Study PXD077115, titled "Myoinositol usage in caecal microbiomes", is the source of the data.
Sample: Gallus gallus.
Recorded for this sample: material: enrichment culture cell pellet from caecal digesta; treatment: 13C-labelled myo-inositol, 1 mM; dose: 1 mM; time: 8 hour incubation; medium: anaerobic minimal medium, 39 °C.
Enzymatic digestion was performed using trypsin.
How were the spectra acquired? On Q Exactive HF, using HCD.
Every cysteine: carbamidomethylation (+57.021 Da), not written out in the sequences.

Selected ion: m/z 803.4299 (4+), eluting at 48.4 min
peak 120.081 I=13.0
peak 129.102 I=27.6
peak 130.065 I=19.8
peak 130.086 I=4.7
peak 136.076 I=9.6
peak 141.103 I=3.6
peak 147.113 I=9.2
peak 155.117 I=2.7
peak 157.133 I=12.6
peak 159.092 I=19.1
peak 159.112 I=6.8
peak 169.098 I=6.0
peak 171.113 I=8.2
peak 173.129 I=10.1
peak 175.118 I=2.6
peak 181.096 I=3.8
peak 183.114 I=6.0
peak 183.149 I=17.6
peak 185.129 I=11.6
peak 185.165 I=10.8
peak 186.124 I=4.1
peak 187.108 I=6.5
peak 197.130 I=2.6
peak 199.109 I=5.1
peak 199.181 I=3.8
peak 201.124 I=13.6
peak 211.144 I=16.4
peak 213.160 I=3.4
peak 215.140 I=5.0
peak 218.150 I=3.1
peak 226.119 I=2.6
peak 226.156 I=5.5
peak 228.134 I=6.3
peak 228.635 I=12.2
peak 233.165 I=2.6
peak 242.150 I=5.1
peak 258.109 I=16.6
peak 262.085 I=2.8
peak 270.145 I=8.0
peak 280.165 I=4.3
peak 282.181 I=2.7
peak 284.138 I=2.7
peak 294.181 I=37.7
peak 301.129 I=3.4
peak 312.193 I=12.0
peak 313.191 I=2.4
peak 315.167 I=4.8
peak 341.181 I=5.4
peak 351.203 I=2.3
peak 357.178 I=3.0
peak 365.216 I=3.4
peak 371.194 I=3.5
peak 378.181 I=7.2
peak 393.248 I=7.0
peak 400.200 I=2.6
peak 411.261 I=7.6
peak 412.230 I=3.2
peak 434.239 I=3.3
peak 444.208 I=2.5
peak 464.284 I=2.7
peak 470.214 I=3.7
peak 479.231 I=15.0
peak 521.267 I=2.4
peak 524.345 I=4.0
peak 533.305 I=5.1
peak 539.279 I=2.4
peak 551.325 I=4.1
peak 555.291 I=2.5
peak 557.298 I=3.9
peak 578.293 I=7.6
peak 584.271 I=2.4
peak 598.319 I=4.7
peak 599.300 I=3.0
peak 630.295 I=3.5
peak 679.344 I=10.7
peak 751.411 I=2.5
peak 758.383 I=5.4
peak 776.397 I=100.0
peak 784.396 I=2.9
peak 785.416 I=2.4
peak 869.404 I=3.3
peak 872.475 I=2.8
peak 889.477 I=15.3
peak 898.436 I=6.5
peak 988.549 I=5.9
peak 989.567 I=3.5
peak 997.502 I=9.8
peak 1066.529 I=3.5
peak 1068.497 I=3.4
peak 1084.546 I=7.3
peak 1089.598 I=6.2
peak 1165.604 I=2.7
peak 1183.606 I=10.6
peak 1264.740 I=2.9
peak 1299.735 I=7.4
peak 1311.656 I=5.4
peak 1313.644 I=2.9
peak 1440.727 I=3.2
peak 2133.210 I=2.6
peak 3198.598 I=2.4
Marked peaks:
| m/z | ion |
|---|---|
| 147.11 | y1 |
| 218.15 | y2 |
| 378.18 | y3 |
| 479.23 | y4 |
| 578.29 | y5 |
| 679.34 | y6 |
| 776.40 | y7 |
| 889.48 | y8 |
| 988.55 | y9 |
| 1089.60 | y10 |
| 1299.74 | y12 |
| 226.16 | b2 |
| 412.23 | b3 |
| 598.32 | b4 |
| 784.40 | b5 |
| 898.44 | b6 |
| 997.50 | b7 |
| 1084.55 | b8 |
| 1183.61 | b9 |
| 1311.66 | b10 |
| 1440.73 | b11 |
| 129.10 | y1-H2O |
| 130.09 | y1-NH3 |
| 201.12 | y2-NH3 |
| 758.38 | y7-H2O |
| 1066.53 | b8-H2O |
| 1165.60 | b9-H2O |
| 282.18 | APL internal |
| 294.18 | PLT-H2O internal |
| 312.19 | PLT internal |
| 315.17 | SVQ internal |
| 357.18 | VQE internal |
| 371.19 | QEL internal |
| 400.20 | WNV internal |
| 411.26 | PLTV internal |
| 444.21 | SVQE internal |
| 524.35 | PLTVL internal |
| 630.30 | PTVTCA internal |
| 869.40 | PWWWNV internal |
| 159.09 | imm W |
Proposed sequence: KPWWWNVSVQELSLSAPLTVLPTVTCAK
Confidence: 99%
Other possibilities: -
Calculated monoisotopic mass: 3209.6947 Da | Precursor mass error: -1.3 ppm | Backbone bonds with an ion: 21 of 27 | Protein's organism: Gallus gallus | Neutral mass: 3209.690 Da